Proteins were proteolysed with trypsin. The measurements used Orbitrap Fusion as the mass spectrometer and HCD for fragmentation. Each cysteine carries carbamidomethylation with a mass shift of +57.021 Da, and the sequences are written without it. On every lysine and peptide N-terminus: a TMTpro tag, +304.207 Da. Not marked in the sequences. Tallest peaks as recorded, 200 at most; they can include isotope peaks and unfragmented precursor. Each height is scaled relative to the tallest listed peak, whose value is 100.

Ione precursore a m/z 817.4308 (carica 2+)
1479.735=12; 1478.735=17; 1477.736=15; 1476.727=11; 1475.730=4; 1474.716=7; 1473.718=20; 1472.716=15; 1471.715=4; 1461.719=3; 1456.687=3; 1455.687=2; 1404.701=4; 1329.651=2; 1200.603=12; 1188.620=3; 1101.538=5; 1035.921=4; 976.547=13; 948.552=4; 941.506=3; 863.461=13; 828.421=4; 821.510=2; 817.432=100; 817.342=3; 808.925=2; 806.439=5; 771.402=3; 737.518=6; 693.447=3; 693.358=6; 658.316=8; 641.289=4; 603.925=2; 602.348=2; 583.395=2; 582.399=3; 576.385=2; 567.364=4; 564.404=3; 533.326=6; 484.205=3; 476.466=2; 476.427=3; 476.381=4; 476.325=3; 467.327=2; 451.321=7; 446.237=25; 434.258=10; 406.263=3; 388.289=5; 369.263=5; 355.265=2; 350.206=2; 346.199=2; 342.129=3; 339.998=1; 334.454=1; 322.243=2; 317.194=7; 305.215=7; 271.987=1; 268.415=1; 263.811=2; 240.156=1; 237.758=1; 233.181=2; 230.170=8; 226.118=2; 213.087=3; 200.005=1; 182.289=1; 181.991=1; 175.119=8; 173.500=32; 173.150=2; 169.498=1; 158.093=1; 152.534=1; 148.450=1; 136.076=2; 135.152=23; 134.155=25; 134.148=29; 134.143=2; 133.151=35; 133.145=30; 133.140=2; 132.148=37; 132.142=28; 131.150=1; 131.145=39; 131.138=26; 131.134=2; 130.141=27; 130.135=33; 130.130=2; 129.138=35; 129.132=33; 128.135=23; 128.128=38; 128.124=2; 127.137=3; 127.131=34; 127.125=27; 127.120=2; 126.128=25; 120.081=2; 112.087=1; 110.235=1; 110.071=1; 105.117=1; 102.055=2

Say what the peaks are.
175.119 = y1, 317.194 = y3, 446.237 = y4, 658.316 = y6, 771.402 = y7, 828.421 = y8, 941.506 = y9, 1101.538 = y10, 1200.603 = y11, 434.258 = b1, 533.326 = b2, 693.358 = b3, 806.439 = b4, 863.461 = b5, 976.547 = b6, 1188.620 = b8, 158.093 = y1-NH3, 641.289 = y6-NH3, 406.263 = a1, 948.552 = a6, 808.925 = precursor-NH3^2, 817.432 = precursor^2, 342.129 = int(PDE), 484.205 = int(PDEAA), 102.055 = immonium E, 112.087 = immonium R-NH3, 305.215 = whole tag, 126.128 = tag reporter, 127.120 = tag reporter, 127.125 = tag reporter, 127.131 = tag reporter, 127.137 = tag reporter, 128.124 = tag reporter, 128.128 = tag reporter, 128.135 = tag reporter, 129.132 = tag reporter, 129.138 = tag reporter, 130.130 = tag reporter, 130.135 = tag reporter, 130.141 = tag reporter, 131.134 = tag reporter, 131.138 = tag reporter, 131.145 = tag reporter, 131.150 = tag reporter, 132.142 = tag reporter, 132.148 = tag reporter, 133.140 = tag reporter, 133.145 = tag reporter, 133.151 = tag reporter, 134.143 = tag reporter, 134.148 = tag reporter, 134.155 = tag reporter, 135.152 = tag reporter

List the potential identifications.
EVCLGIPDEAAR
Estimated probability: 99%

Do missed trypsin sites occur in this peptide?
None were missed.

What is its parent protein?
Nuclear valosin-containing protein-like (Nvl, Q9DBY8), residues 428 to 439.

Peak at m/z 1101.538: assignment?
The identity of the m/z 1101.538 peak is y10: the last 10 residues (CLGIPDEAAR), charge 1+.

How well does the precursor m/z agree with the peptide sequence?
m/z calculated: 817.4306. Resulting error: +0.3 ppm.